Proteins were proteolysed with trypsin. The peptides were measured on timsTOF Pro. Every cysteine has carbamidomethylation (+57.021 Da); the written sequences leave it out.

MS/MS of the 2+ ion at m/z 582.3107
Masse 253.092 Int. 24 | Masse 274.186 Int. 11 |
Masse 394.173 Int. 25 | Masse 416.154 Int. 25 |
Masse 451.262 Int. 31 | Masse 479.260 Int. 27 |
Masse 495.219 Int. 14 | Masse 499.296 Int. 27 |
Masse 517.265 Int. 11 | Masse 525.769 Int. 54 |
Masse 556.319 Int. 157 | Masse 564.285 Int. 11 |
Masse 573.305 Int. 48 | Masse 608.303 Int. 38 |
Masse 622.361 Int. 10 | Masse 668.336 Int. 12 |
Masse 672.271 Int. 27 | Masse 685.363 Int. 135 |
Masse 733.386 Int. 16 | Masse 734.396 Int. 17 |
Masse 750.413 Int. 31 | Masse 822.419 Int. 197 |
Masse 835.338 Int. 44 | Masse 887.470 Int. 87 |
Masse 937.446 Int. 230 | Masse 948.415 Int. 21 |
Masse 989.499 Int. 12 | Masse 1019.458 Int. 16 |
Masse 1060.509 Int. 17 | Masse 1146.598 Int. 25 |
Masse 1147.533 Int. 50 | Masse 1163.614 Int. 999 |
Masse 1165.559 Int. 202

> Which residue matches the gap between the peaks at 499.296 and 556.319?
The gap amounts to 57.023; the matching residue is glycine (G) at residue mass 57.021.

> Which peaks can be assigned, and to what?
274.186 → y(2)
451.262 → a(4)
479.260 → b(4)
495.219 → int IDHE
499.296 → y(4)
525.769 → y(9)^2+
556.319 → y(5)
573.305 → prec-H2O^2+
608.303 → b(5)
668.336 → y(6)-NH3
685.363 → y(6)
822.419 → y(7)
937.446 → y(8)
989.499 → b(9)
1163.614 → prec

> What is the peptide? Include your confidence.
LIDHEGPQVR
Confidence: 99%

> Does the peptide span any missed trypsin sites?
None present.

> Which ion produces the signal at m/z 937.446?
m/z 937.446 represents y(8), namely the last 8 residues (DHEGPQVR), charge 1+.

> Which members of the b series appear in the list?
b4, b5 and b9.

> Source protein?
SalR-family ligand-binding transcriptional regulator (CCNA_02401, A0A0H3CAD0), residues 108 to 117.